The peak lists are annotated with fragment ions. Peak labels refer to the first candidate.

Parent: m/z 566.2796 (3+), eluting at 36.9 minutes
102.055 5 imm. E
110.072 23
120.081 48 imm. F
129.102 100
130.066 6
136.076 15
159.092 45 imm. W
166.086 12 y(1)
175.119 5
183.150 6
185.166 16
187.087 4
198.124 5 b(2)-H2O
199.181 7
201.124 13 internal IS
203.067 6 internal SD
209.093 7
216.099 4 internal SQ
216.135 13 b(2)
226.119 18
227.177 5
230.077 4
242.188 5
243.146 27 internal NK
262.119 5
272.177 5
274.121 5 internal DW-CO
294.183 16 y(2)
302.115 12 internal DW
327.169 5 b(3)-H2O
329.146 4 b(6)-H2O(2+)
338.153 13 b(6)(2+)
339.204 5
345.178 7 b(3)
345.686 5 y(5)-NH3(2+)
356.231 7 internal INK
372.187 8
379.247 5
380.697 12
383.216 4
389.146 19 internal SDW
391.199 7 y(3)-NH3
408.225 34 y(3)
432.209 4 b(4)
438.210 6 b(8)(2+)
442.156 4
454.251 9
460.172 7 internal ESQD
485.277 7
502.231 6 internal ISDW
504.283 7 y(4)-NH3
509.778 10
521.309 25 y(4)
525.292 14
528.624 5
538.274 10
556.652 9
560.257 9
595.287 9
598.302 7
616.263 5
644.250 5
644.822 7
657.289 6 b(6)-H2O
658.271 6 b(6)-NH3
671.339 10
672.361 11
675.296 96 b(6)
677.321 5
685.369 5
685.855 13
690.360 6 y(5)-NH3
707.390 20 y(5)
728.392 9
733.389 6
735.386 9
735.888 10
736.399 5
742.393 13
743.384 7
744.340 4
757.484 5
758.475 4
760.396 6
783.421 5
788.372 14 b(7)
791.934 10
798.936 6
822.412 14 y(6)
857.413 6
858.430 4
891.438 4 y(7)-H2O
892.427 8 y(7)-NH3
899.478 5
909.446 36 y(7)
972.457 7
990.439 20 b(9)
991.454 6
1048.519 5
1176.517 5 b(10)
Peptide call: SKESQDISDWINKF (confidence 0.98)
Mods: none
Formula: C75H113N19O26
Monoisotopic mass: 1695.8104 Da
Mass error: +3.9 ppm
Matched intensity: 52%
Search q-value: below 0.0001
Taxon: Methanococcus maripaludis
Order taken from the database: S1-K2, Q5-D6

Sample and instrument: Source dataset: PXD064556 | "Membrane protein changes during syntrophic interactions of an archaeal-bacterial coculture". The study's record names Nitratidesulfovibrio vulgaris str. Hildenborough and Methanococcus maripaludis S2. Experimental condition: treatment: monoculture; material: whole cells; medium: CCMA medium, anaerobic, 37 °C; time: stationary phase. The peptides result from digestion with trypsin. Tandem mass spectra were obtained on Orbitrap Exploris 480 by means of HCD fragmentation.